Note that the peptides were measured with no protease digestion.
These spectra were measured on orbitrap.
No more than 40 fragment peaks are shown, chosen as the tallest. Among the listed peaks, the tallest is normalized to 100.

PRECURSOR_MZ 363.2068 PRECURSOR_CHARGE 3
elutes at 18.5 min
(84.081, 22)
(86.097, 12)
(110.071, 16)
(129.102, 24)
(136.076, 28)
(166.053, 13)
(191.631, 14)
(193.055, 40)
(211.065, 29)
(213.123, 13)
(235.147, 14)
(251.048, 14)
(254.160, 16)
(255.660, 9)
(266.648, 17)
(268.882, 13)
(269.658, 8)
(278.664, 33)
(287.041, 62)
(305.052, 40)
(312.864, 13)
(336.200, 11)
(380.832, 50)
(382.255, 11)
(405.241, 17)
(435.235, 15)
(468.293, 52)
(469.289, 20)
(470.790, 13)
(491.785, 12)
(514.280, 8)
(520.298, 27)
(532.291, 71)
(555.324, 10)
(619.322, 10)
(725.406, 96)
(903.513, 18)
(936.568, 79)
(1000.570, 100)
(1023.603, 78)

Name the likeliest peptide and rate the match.
#1 SPRKSPRLM(+15.99) (99%)

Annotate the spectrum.
- imm. K-NH3, 84.081
- imm. L/I, 86.097
- y1+, 166.053
- b4++, 235.147
- y4++, 266.648
- b5-H2O++, 269.658
- b5++, 278.664
- int PRK, 382.255
- b7++, 405.241
- y3+, 435.235
- y4-CH4SO+, 468.293
- b4+, 469.289
- y8-H2O++, 491.785
- y4-H2O+, 514.280
- y4+, 532.291
- y5-CH4SO+, 555.324
- y5+, 619.322
- y7+, 903.513
- y8-CH4SO+, 936.568
- y8+, 1000.570

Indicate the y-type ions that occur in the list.
y1, y3, y4, y5, y7 and y8.

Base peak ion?
The peak at m/z 1000.570 is y8+: the last 8 residues (PRKSPRLM), charge 1+.